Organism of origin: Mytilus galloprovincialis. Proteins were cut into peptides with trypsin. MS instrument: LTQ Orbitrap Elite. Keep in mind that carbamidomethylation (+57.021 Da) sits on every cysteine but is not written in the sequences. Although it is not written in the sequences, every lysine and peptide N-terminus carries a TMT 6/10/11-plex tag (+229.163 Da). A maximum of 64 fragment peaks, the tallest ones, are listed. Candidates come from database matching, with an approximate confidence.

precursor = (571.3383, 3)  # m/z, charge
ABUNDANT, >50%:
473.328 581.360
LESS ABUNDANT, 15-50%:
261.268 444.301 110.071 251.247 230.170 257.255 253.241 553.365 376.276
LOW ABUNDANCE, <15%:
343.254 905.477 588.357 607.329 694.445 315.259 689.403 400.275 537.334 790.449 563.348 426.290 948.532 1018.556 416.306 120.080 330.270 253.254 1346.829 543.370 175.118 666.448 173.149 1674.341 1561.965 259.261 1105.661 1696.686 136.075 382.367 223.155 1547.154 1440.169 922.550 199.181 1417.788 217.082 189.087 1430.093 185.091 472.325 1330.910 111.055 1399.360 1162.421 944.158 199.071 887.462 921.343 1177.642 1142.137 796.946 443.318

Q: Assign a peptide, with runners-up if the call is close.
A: LTHILDTTDPK 99%

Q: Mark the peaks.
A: 110.071 Imm-H, 189.087 internal DT-CO, 199.071 internal DT-H2O, 217.082 internal DT, 230.170 whole tag, 315.259 a1+, 343.254 b1+, 376.276 y1+, 416.306 a2+, 426.290 b2-H2O+, 444.301 b2+, 473.328 y2+, 553.365 a3+, 563.348 b3-H2O+, 581.360 b3+, 588.357 y3+, 666.448 a4+, 689.403 y4+, 694.445 b4+, 790.449 y5+, 887.462 y6-H2O+, 905.477 y6+, 922.550 b6+, 1018.556 y7+

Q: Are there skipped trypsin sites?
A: Missed cleavages: none.